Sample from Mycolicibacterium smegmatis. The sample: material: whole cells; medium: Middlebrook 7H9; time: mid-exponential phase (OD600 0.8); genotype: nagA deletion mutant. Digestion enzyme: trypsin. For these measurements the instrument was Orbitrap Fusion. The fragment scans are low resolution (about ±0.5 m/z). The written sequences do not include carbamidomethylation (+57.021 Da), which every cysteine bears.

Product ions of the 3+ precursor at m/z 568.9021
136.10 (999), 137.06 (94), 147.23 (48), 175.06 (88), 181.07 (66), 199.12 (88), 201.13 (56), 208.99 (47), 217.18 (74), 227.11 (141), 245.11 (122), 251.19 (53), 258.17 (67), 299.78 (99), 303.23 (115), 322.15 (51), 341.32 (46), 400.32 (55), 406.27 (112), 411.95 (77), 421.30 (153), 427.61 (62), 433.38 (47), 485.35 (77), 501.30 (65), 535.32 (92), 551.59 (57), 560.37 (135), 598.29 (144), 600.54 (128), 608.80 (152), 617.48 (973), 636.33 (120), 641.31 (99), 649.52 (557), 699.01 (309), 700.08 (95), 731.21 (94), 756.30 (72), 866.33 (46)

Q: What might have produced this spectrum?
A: EDYPNRDDTNYM[Oxidation]R (prob. 99%)

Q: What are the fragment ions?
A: 136.10 (imm Y), 175.06 (y1), 217.18 (a2), 227.11 (b2-H2O), 245.11 (b2), 322.15 (y2), 433.38 (y10³⁺), 485.35 (y3), 600.54 (y9²⁺), 649.52 (y10²⁺), 731.21 (y11²⁺)

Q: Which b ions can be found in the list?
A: b2.